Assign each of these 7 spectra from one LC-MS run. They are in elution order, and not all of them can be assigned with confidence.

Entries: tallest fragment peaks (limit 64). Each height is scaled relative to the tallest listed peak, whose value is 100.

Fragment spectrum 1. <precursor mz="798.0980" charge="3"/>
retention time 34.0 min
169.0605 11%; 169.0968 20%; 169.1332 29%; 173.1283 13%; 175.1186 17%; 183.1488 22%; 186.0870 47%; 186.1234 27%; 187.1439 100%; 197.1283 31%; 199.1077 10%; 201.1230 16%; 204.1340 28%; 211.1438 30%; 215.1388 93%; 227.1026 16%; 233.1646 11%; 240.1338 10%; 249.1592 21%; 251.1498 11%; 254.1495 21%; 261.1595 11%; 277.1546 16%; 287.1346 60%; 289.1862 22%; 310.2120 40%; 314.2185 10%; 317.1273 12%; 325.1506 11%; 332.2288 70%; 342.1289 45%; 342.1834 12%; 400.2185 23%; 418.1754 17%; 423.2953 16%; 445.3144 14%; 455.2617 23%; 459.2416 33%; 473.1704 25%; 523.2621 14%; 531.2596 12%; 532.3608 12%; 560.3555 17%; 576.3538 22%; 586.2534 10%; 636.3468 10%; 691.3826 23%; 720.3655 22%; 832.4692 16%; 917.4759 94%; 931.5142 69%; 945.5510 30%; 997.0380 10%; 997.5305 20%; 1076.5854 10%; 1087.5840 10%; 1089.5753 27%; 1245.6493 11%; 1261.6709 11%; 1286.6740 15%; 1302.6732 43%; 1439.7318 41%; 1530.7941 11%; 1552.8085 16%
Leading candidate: LTGQMPLVLHGGTGIPEDMIKK(cam) - 0.70
Peaks accounted for:
m/z 204.13: y1 +K(cam)
m/z 332.23: y2 +K
m/z 445.31: y3 +I
m/z 576.35: y4 +M
m/z 691.38: y5 +D
m/z 917.48: y7 +PE
m/z 459.24: y7 2+
m/z 1087.58: y9 +GI
m/z 1245.65: y11 +GT
m/z 1302.67: y12 +G
m/z 1439.73: y13 +H
m/z 720.37: y13 2+
m/z 1552.81: y14 +L
m/z 931.51: y17 2+ +PLV
m/z 997.04: y18 2+ +M
m/z 1089.58: y20 2+ +GQ
m/z 215.14: b2 +LT
m/z 400.22: b4 +GQ
m/z 531.26: b5 +M
m/z 186.12: y1-H2O
m/z 314.22: y2-H2O
m/z 197.13: b2-H2O
m/z 254.15: b3-H2O
m/z 187.14: a2
m/z 183.15: PL-CO internal
m/z 186.09: GQ internal
m/z 199.11: PE-CO internal
m/z 211.14: PL internal
m/z 227.10: PE internal
m/z 251.15: LH internal
m/z 287.13: TGQ internal
m/z 310.21: PLV internal
m/z 317.13: GQM internal
m/z 342.13: PED internal
m/z 342.18: MPL internal
m/z 418.18: TGQM internal
m/z 423.30: PLVL internal
m/z 473.17: PEDM internal
m/z 560.36: PLVLH internal
m/z 586.25: PEDMI internal

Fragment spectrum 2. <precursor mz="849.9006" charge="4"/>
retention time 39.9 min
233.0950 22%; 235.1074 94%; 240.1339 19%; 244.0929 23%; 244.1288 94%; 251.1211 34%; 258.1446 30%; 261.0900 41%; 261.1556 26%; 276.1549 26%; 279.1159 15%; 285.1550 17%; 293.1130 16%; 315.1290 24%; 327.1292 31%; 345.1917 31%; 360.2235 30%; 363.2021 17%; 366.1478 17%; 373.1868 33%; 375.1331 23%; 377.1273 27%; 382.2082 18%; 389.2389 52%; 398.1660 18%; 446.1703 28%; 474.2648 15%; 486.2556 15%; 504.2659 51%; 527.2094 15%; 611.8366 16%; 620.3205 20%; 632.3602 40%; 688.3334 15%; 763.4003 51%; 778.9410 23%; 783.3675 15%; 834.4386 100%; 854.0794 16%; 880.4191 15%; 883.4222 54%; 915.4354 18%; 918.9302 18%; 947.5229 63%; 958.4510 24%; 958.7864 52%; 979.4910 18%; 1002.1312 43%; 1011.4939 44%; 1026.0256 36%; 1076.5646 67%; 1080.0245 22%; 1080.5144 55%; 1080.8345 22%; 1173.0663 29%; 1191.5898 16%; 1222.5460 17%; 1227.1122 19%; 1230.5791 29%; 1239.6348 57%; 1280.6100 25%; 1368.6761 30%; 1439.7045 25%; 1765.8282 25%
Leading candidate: GVSFMENAVDWHGKAPNDAEYEIAMKDLEK isolated at M+2 - 0.75; or GVSFMEN(deam)AVDWHGKAPNDAEYEIAMKDLEK isolated at M+1 - 0.20
Protein: Transketolase 1 (tktA, C7GFA3)
Peaks accounted for, assuming the first:
m/z 276.15: y2 +EK
m/z 389.24: y3 +L
m/z 504.27: y4 +D
m/z 632.36: y5 +K
m/z 763.40: y6 +M
m/z 382.21: y6 2+
m/z 834.44: y7 +A
m/z 947.52: y8 +I
m/z 474.26: y8 2+
m/z 1076.56: y9 +E
m/z 1239.63: y10 +Y
m/z 620.32: y10 2+
m/z 1368.68: y11 +E
m/z 1439.70: y12 +A
m/z 1765.83: y15 +PND
m/z 883.42: y15 2+
m/z 918.93: y16 2+ +A
m/z 1011.49: y18 2+ +GK
m/z 1080.02: y19 2+ +H
m/z 1173.07: y20 2+ +W
m/z 1230.58: y21 2+ +D
m/z 915.44: y24 3+ +NAV
m/z 958.45: y25 3+ +E
m/z 1002.13: y26 3+ +M
m/z 244.13: b3 +GVS
m/z 258.14: y2-H2O
m/z 486.26: y4-H2O
m/z 373.19: b4-H2O
m/z 233.10: ME-CO internal
m/z 235.11: SF internal
m/z 244.09: EN internal
m/z 251.12: FM-CO internal
m/z 261.09: ME internal
m/z 279.12: FM internal
m/z 285.16: NAV internal
m/z 293.11: EY internal
m/z 315.13: ENA internal
m/z 327.13: PND internal
m/z 366.15: SFM internal
m/z 375.13: MEN internal
m/z 398.17: APND internal
m/z 446.17: MENA internal
m/z 527.21: PNDAE internal
m/z 958.79: y25 3+ M+1

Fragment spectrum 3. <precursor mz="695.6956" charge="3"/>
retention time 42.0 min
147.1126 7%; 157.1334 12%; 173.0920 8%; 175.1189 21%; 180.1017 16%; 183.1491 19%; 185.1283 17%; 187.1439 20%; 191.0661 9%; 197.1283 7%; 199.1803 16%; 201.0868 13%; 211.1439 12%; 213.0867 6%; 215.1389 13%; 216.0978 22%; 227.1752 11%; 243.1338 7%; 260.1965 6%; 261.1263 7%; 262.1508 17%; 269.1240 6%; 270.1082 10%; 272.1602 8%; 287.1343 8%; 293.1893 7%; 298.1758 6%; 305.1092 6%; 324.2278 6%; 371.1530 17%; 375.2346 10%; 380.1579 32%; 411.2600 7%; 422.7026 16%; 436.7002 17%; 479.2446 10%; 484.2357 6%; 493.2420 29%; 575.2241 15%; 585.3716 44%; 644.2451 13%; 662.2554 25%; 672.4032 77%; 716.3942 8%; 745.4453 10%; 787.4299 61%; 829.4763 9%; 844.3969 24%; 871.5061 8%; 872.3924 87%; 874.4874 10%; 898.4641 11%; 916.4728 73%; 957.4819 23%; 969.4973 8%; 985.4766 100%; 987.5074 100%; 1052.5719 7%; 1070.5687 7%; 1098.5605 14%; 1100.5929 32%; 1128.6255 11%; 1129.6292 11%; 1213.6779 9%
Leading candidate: ERC(cam)D(me)SPILIAEDSPLLSR - 0.65; or ER(me)C(cam)DSPILIAEDSPLLSR - 0.15; or E(me)RC(cam)DSPILIAEDSPLLSR - 0.10
Protein: Stage 0 sporulation protein A homolog (cheV, C7G6V9)
Peaks accounted for, assuming the first:
m/z 175.12: y1 +R
m/z 262.15: y2 +S
m/z 375.23: y3 +L
m/z 585.37: y5 +PL
m/z 293.19: y5 2+
m/z 672.40: y6 +S
m/z 787.43: y7 +D
m/z 916.47: y8 +E
m/z 987.51: y9 +A
m/z 1100.59: y10 +I
m/z 1213.68: y11 +L
m/z 575.22: b4
m/z 662.26: b5 +S
m/z 380.16: b6 2+ +P
m/z 872.39: b7 +I
m/z 436.70: b7 2+
m/z 985.48: b8 +L
m/z 493.24: b8 2+
m/z 1098.56: b9 +I
m/z 898.46: y8-H2O
m/z 969.50: y9-H2O
m/z 269.12: b2-NH3
m/z 644.25: b5-H2O
m/z 371.15: b6-H2O 2+
m/z 484.24: b8-H2O 2+
m/z 844.40: a7
m/z 957.48: a8
m/z 1070.57: a9
m/z 157.13: IA-CO internal
m/z 173.09: AE-CO internal
m/z 183.15: PI-CO internal
m/z 185.13: IA internal
m/z 199.18: IL-CO internal
m/z 201.09: AE internal
m/z 211.14: PI internal
m/z 227.18: IL internal
m/z 298.18: SPI internal
m/z 324.23: PIL internal
m/z 411.26: SPIL internal

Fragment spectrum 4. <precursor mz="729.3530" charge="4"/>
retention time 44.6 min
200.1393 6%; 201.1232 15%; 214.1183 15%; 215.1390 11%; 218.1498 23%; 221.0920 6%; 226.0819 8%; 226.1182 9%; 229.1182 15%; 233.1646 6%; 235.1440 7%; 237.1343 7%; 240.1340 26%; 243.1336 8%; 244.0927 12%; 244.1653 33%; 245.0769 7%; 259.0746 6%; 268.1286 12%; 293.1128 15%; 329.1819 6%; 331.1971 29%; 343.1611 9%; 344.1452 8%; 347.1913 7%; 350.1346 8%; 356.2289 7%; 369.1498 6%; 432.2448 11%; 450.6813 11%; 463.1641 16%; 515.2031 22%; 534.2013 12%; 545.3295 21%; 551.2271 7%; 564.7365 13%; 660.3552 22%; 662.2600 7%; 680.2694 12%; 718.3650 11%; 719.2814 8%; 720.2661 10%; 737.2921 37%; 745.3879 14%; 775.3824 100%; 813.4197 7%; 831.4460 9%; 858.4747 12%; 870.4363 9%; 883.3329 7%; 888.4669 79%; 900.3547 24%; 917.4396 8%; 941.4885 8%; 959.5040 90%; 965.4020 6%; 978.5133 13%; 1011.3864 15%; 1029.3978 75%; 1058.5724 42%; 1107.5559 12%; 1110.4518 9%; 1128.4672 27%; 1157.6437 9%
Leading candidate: NKIPYEIINYEC(cam)DEFIDGLHTAEK isolated at M+3 - 0.35; or NKIPYEIIN(deam)YEC(cam)DEFIDGLHTAEK isolated at M+2 - 0.20
Peaks accounted for, assuming the first:
m/z 347.19: y3 +AEK
m/z 870.44: y8
m/z 356.23: b3 +NKI
m/z 745.39: b6 +PYE
m/z 858.47: b7 +I
m/z 329.18: y3-H2O
m/z 226.12: b2-NH3

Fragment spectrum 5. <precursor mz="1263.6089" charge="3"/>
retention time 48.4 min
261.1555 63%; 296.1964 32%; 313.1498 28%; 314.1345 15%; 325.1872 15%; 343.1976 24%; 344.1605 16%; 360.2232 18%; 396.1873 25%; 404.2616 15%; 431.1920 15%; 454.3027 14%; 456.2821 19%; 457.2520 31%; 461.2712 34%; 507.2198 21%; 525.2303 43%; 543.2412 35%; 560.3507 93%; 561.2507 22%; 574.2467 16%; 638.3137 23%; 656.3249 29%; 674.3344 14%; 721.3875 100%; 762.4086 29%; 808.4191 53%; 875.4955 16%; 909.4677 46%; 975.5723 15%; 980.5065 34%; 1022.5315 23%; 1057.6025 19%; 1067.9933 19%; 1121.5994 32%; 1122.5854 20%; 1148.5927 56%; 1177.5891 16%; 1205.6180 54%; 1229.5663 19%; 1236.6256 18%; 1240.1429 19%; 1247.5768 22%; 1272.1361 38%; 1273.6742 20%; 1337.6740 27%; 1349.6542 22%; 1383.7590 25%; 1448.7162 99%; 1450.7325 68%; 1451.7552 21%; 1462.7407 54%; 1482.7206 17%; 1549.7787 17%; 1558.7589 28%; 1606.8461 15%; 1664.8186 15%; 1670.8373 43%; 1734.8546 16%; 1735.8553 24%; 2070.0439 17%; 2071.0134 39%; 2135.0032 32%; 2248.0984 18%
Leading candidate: LITQLFGEHM(ox)YISNATGC(cam)SSIWGGPAATSPYTVNK isolated at M+1 - 0.80; or LITQLFGEHM(ox)YISN(deam)ATGC(cam)SSIWGGPAATSPYTVNK - 0.05
Protein: Pyruvate:ferredoxin oxidoreductase (nifJ, C7GD83)
Peaks accounted for, assuming the first:
m/z 261.16: y2 +NK
m/z 360.22: y3 +V
m/z 461.27: y4 +T
m/z 721.39: y6 +PY
m/z 808.42: y7 +S
m/z 909.47: y8 +T
m/z 980.51: y9 +A
m/z 1148.59: y11 +PA
m/z 1205.62: y12 +G
m/z 1448.72: y14 +WG
m/z 1735.86: y17 +SSI
m/z 456.28: b4
m/z 1349.65: b11
m/z 1462.74: b12 +I
m/z 1549.78: b13 +S
m/z 1734.85: b15 +NA
m/z 343.20: y3-NH3
m/z 1022.53: b9-NH3
m/z 561.25: HM(ox)YI internal

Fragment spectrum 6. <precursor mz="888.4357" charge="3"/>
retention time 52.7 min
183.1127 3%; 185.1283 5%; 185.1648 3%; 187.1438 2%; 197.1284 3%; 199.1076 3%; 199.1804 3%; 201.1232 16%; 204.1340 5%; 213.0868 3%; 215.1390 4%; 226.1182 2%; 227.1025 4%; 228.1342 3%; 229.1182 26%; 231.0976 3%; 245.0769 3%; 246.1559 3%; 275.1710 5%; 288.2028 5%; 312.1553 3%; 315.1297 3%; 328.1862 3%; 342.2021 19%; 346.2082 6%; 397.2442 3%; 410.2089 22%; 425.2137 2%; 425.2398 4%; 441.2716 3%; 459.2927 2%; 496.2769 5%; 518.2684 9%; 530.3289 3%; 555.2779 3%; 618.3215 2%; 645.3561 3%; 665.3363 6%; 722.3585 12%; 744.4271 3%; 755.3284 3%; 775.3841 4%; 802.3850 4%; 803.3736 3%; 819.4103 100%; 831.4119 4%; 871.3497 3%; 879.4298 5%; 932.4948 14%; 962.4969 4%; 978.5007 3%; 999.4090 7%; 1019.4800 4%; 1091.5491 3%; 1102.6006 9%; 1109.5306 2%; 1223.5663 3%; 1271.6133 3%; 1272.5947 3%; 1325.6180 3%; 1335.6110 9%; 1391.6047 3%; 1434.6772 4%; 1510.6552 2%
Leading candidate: GNEFKSFVAGADISEMVNFTAAEAR isolated at M+2 - 0.85
Elemental formula: C116H177N31O39S | Bonds covered: 7 of 24 | Protein: short-chain-enoyl-CoA hydratase (crt, C7G753) | Order not fixed by the main ion series: G1-D12, S14-E15, N18-F19, T20-E23, A24-R25
Peaks accounted for:
m/z 246.16: y2 +AR
m/z 618.32: y6
m/z 879.43: y8 +NF
m/z 978.50: y9 +V
m/z 1109.53: y10 +M
m/z 555.28: y10 2+
m/z 1325.62: y12 +SE
m/z 1223.57: b12
m/z 1019.48: b10-H2O

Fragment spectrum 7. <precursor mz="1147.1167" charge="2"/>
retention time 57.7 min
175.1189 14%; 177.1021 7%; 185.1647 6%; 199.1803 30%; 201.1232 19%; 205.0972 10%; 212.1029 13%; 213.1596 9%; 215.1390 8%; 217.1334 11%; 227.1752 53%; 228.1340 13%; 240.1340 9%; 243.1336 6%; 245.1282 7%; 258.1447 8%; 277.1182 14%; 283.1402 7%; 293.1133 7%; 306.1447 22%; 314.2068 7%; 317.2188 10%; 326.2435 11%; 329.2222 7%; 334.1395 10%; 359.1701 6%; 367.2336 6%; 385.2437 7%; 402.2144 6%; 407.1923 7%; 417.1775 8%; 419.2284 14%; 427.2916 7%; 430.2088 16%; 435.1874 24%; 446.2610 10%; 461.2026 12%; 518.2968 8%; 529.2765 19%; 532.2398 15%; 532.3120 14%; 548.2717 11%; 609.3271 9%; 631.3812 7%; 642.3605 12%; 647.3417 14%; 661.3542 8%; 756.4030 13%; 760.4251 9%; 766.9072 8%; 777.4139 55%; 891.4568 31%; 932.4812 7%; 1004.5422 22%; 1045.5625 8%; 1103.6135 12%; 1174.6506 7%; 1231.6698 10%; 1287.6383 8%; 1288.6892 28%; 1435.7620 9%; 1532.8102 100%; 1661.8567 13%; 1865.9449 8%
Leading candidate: ILVTGFEPFGGAVINPAYEAVK isolated at M+1 - 0.99
Elemental formula: C109H166N24O30 | Bonds covered: 16 of 21 | Protein: Pyrrolidone-carboxylate peptidase (pcp, C7G5Z8) | Order not fixed by the main ion series: G5-F6, P16-A17, A20-K22
Peaks accounted for:
m/z 317.22: y3 +AVK
m/z 446.26: y4 +E
m/z 609.33: y5 +Y
m/z 777.41: y7 +PA
m/z 891.46: y8 +N
m/z 1103.61: y10 +VI
m/z 1174.65: y11 +A
m/z 1231.67: y12 +G
m/z 1435.76: y14 +FG
m/z 1532.81: y15 +P
m/z 766.91: y15 2+
m/z 1661.86: y16 +E
m/z 1865.94: y18 +GF
m/z 227.18: b2 +IL
m/z 326.24: b3 +V
m/z 427.29: b4 +T
m/z 631.38: b6 +GF
m/z 760.43: b7 +E
m/z 1004.54: b9 +PF
m/z 1288.69: b13
m/z 199.18: a2
m/z 177.10: GF-CO internal
m/z 185.16: LV-CO internal
m/z 201.12: VT internal
m/z 205.10: GF internal
m/z 212.10: NP internal
m/z 213.16: LV internal
m/z 217.13: PF-CO internal
m/z 228.13: IN internal
m/z 240.13: VTG-H2O internal
m/z 245.13: PF internal
m/z 258.14: VTG internal
m/z 277.12: FE internal
m/z 283.14: NPA internal
m/z 293.11: YE internal
m/z 306.14: TGF internal
m/z 314.21: LVT internal
m/z 334.14: GFE internal
m/z 359.17: PFGG internal
m/z 430.21: PFGGA internal
m/z 435.19: TGFE internal
m/z 461.20: PAYE internal
m/z 529.28: PFGGAV internal
m/z 532.24: PAYEA internal

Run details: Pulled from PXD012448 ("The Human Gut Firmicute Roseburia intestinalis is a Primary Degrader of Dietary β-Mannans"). Sample source (organism): Roseburia intestinalis L1-82. Experimental condition: strain: L1-82; genome: PRJNA30005; medium: YCFA with 0.5% glucose; time: mid-exponential phase. Protease used: trypsin. Measured on Q Exactive (HCD).